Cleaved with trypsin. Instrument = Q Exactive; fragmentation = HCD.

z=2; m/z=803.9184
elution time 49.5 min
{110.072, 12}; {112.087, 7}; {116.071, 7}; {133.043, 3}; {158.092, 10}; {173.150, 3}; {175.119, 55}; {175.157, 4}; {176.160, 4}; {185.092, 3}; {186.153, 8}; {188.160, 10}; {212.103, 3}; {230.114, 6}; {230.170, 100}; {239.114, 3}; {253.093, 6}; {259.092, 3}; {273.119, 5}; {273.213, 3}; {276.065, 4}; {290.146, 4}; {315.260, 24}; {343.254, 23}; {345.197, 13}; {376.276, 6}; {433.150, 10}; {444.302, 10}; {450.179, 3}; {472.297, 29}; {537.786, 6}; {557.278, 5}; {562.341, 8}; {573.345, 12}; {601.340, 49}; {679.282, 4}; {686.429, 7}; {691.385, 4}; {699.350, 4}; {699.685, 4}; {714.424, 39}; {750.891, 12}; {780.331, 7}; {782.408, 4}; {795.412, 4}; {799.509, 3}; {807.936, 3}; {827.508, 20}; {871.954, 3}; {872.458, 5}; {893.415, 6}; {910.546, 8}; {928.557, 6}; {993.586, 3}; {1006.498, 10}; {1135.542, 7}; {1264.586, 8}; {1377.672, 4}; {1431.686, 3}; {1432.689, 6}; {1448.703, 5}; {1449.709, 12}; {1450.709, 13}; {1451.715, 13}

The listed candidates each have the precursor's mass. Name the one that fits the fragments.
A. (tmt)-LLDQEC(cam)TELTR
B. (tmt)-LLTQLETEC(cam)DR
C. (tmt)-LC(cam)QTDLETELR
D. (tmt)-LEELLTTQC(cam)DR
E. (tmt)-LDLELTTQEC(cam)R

(tmt)-LEELLTTQC(cam)DR, listed as D.

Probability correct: 99%
Fragment matches:
| m/z | ion |
|---|---|
| 230.170 | intact tag |
| 175.119 | y1+ |
| 601.340 | b3+ |
| 714.424 | b4+ |
| 472.297 | b2+ |
| 315.260 | a1+ |
| 343.254 | b1+ |
| 827.508 | b5+ |
| 573.345 | a3+ |
| 1006.498 | y8+ |
| 158.092 | y1-NH3+ |
| 433.150 | y3-NH3+ |
| 444.302 | a2+ |
| 910.546 | b6-H2O+ |
| 1264.586 | y10+ |
| 686.429 | a4+ |
| 780.331 | y6+ |
| 1135.542 | y9+ |
| 112.087 | imm(R-NH3) |
| 230.114 | int TQ |
| 893.415 | y7+ |
| 928.557 | b6+ |
| 273.119 | y2-NH3+ |
| 795.412 | precursor-NH3++ |
| 679.282 | y5+ |
| 276.065 | int C(cam)D |
| 290.146 | y2+ |
| 212.103 | int TQ-H2O |
| 450.179 | y3+ |
| 259.092 | int EE |
| 799.509 | a5+ |
| 133.043 | imm(C(cam)) |